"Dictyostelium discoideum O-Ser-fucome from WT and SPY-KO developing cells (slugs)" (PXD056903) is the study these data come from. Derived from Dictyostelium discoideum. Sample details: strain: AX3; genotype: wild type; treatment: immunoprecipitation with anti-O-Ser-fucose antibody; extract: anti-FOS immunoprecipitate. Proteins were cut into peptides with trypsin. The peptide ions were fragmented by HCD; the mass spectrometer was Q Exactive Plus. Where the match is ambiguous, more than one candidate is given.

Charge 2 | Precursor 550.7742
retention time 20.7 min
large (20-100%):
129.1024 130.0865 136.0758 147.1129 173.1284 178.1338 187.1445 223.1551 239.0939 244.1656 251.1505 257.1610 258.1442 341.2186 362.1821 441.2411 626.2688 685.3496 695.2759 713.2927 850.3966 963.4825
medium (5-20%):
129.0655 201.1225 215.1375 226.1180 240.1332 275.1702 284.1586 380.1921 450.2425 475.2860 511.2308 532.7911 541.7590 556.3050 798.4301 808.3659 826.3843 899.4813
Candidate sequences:
1. HLEMDSIQK (almost certain, 99%)
Elemental formula: C46H77N13O16S; Precursor error: +0.6 ppm; Explained intensity: 59%; Bond coverage: 8 of 8; Source protein: 26S proteasome regulatory subunit 6A homolog (psmC3, Q54PN7); Species: Dictyostelium discoideum; Residues the ladder does not order: none
Matched peaks: [(147.1129, "y1"), (275.1702, "y2"), (475.2860, "y4"), (850.3966, "y7"), (963.4825, "y8"), (251.1505, "b2"), (380.1921, "b3"), (511.2308, "b4"), (626.2688, "b5"), (713.2927, "b6"), (826.3843, "b7"), (129.1024, "y1-H2O"), (130.0865, "y1-NH3"), (257.1610, "y2-H2O"), (258.1442, "y2-NH3"), (362.1821, "b3-H2O"), (695.2759, "b6-H2O"), (808.3659, "b7-H2O"), (223.1551, "a2")]
Likely also present: LSTLESQPPK (2+, m/z 550.30): b2 201.1225, y2 244.1656, y3 341.2186, y5 556.3050, y6 685.3496, y8 899.4813